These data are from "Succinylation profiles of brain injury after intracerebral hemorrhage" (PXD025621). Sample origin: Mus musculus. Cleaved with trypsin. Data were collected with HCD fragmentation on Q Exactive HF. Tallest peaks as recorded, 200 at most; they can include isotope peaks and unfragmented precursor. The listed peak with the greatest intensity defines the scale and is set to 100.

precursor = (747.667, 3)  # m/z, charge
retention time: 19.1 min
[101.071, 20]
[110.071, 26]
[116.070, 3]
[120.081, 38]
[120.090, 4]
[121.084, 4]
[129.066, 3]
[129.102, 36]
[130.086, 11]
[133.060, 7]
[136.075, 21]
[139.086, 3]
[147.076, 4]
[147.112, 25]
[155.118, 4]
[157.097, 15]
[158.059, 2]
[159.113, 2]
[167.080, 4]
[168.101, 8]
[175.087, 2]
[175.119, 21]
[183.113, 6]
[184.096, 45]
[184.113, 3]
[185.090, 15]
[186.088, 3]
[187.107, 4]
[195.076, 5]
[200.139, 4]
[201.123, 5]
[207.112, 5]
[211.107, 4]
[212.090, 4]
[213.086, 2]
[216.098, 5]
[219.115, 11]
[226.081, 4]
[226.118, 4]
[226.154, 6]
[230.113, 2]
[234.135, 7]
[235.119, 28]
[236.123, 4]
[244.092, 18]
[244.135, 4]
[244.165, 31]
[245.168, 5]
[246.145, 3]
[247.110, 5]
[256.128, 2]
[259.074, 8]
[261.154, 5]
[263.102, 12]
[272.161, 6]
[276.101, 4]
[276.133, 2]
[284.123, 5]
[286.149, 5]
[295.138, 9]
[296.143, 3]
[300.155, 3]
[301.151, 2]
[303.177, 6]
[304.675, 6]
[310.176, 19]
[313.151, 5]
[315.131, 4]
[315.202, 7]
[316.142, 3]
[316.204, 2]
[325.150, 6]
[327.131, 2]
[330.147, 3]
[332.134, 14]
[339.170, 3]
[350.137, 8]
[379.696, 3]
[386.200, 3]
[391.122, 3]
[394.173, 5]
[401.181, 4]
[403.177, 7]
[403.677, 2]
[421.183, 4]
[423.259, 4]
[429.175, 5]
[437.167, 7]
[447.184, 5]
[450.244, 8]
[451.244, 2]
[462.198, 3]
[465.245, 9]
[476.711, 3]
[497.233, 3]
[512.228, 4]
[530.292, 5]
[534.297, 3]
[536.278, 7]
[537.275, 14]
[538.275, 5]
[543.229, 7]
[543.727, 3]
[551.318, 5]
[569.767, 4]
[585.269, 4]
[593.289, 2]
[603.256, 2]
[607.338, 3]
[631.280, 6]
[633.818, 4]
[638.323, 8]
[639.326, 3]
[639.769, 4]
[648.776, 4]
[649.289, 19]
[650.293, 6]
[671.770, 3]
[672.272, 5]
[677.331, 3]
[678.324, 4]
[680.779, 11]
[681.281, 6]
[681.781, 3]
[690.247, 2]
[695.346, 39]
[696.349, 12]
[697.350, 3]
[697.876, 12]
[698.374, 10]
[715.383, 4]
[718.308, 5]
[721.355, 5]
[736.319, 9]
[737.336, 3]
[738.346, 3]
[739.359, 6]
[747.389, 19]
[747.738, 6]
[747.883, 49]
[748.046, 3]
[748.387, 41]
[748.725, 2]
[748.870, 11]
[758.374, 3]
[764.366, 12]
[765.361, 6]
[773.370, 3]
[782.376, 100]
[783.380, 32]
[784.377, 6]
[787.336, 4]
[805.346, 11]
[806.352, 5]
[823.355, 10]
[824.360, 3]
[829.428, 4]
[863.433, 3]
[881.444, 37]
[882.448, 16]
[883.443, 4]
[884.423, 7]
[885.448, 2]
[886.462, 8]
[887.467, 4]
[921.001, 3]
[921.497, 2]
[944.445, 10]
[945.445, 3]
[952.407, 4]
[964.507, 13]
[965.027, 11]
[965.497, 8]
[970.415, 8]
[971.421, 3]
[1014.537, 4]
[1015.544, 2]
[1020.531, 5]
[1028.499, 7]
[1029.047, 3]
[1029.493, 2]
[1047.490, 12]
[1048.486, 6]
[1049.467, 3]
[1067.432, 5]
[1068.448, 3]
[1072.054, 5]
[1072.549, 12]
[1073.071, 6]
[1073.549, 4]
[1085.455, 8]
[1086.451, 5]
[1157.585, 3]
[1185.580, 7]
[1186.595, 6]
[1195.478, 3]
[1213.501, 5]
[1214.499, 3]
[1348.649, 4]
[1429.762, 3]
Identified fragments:
* 101.071 = imm(Q)
* 110.071 = imm(H)
* 120.081 = imm(F)
* 121.084 = imm(F) isotope
* 159.113 = internal VS-CO
* 175.119 = y1+
* 185.090 = internal PD-CO
* 187.107 = internal VS
* 213.086 = internal PD
* 216.098 = internal DQ-CO
* 219.115 = internal M[+15.9949]V-CO
* 235.119 = b2+
* 236.123 = b2+ isotope
* 244.092 = internal DQ
* 247.110 = internal M[+15.9949]V
* 263.102 = internal FD
* 272.161 = internal AK[+100.0160]-CO
* 276.101 = internal QM[+15.9949]
* 276.133 = internal FQ
* 284.123 = internal PDA
* 286.149 = y2-NH3+
* 300.155 = internal AK[+100.0160]
* 303.177 = y2+
* 316.142 = b5-H2O++
* 325.150 = b5++
* 332.134 = b3-H2O+
* 339.170 = y6-H2O++
* 403.177 = b4-H2O+
* 421.183 = b4+
* 437.167 = internal SSFD
* 450.244 = y3+
* 451.244 = y3+ isotope
* 462.198 = internal QM[+15.9949]VS
* 476.711 = b8-H2O++
* 537.275 = y4+
* 538.275 = y4+ isotope
* 543.229 = b9++
* 543.727 = b9++ isotope
* 569.767 = y10-H2O++
* 631.280 = b5-H2O+
* 638.323 = y5+
* 639.326 = y5+ isotope
* 649.289 = b5+
* 650.293 = b5+ isotope
* 671.770 = b11-H2O++
* 677.331 = y6-H2O+
* 678.324 = y6-NH3+
* 680.779 = b11++
* 681.281 = b11++ isotope
* 681.781 = b11++ 2nd isotope
* 695.346 = y6+
* 696.349 = y6+ isotope
* 697.350 = y6+ 2nd isotope
* 718.308 = b6-H2O+
* 736.319 = b6+
* 764.366 = y7-H2O+
* 782.376 = y7+
* 783.380 = y7+ isotope
* 784.377 = y7+ 2nd isotope
* 805.346 = b7-H2O+
* 806.352 = b7-H2O+ isotope
* 823.355 = b7+
* 824.360 = b7+ isotope
* 863.433 = y8-H2O+
* 881.444 = y8+
* 882.448 = y8+ isotope
* 952.407 = b8-H2O+
* 970.415 = b8+
* 971.421 = b8+ isotope
* 1067.432 = b9-H2O+
* 1085.455 = b9+
* 1086.451 = b9+ isotope
* 1213.501 = b10+
* 1214.499 = b10+ isotope
Rank 1: HPDAK[+100.0160]SSFDQM[+15.9949]VSGTSFQR
Confidence in the match: 99%
PTMs: succinylation on K5 and oxidation on M11
Explained intensity: 47%
Bonds covered: 16 of 18
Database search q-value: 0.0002
Source protein: 2-oxoglutarate dehydrogenase-like, mitochondrial (Ogdhl, E9Q7L0)
Species: Mus musculus
Order taken from the database: H1-P2, D3-A4